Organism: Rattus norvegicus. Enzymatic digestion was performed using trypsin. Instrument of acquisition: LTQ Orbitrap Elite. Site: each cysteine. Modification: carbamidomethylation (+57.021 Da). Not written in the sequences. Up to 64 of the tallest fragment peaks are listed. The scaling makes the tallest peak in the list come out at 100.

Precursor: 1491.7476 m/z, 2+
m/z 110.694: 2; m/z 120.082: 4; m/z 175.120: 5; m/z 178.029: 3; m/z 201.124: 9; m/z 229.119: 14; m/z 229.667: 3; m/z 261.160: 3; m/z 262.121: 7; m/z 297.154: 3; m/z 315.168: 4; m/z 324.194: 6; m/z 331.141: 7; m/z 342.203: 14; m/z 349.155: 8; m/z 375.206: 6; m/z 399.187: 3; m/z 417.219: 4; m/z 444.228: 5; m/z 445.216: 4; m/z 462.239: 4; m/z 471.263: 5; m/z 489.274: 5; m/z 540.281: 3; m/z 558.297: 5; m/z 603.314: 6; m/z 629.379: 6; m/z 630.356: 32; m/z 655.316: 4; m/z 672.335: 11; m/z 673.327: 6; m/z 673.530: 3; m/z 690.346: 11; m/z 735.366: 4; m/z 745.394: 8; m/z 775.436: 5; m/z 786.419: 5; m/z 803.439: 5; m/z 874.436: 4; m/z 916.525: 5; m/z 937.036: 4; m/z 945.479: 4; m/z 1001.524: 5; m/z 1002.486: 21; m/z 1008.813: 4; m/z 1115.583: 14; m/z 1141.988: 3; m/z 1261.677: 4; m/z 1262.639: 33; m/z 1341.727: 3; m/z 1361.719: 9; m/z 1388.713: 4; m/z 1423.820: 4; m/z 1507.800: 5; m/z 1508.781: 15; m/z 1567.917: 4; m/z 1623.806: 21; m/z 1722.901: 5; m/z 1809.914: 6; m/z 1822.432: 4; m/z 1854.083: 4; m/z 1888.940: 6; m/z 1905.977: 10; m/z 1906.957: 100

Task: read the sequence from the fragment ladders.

Precursor m/z 1491.7476 at 2+ works out to 2981.481 Da neutral mass.

Beginning at water plus a proton (19.018), read the y ions from the C-terminus:
y1 175.120: +156.102 = R
y? 630.356: +455.236 = a gap, not read here
y? 745.394: +115.038 = D
y? 874.436: +129.042 = E
y? 945.479: +71.043 = A
y? 1002.486: +57.007 = G
y? 1115.583: +113.097 = L/I
y? 1262.639: +147.056 = F
y? 1361.719: +99.080 = V
y? 1508.781: +147.062 = F
y? 1623.806: +115.025 = D
y? 1809.914: +186.108 = possibly S + V (order not shown)
y? 1906.957: +97.043 = P
Gap between the last y ion and the whole peptide (MH+): 1075.53 = a gap, not read here

b series (read from the N-terminus; start 1.007, a proton):
b2 229.119: +228.112 = possibly D + L/I, or E + V, or M + P (order not shown)
b3 342.203: +113.084 = L/I
b4 489.274: +147.071 = F
b5 603.314: +114.040 = N
b6 690.346: +87.032 = S
b7 803.439: +113.093 = L/I
b8 916.525: +113.086 = L/I

Across the two ladders, b 916.525 to the complement of y 1906.957: 160.01 = C(+57.02)

The steps fix [228.112]LFNSLLCP[186.108]DFVFLGAED[455.236]R, where a mass stands for residues that they leave open. Read L as L or I.

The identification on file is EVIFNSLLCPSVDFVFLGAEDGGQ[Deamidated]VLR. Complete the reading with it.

The gap of 228.112 is EV, calculated 228.111.
The gap of 186.108 is SV, calculated 186.100.
The gap of 455.236 is GGQ[Deamidated]VL, calculated 455.238.
Peptide mass: 2981.484 Da (calculated).

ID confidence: probable
Fragment annotation: [(175.120, "y1 +R"), (630.356, "y6"), (745.394, "y7 +D"), (874.436, "y8 +E"), (945.479, "y9 +A"), (1002.486, "y10 +G"), (1115.583, "y11 +L"), (1262.639, "y12 +F"), (1361.719, "y13 +V"), (1508.781, "y14 +F"), (1623.806, "y15 +D"), (1722.901, "y16 +V"), (1809.914, "y17 +S"), (1906.957, "y18 +P"), (229.119, "b2 +EV"), (342.203, "b3 +I"), (489.274, "b4 +F"), (603.314, "b5 +N"), (690.346, "b6 +S"), (803.439, "b7 +L"), (916.525, "b8 +L"), (1888.940, "y18-H2O"), (324.194, "b3-H2O"), (471.263, "b4-H2O"), (672.335, "b6-H2O"), (673.327, "b6-NH3"), (786.419, "b7-NH3"), (201.124, "a2"), (775.436, "a7"), (261.160, "internal IF"), (262.121, "internal FN"), (315.168, "internal NSL"), (331.141, "internal FNS-H2O"), (349.155, "internal FNS"), (375.206, "internal IFN"), (399.187, "internal PSVD"), (462.239, "internal IFNS"), (120.082, "immonium F")]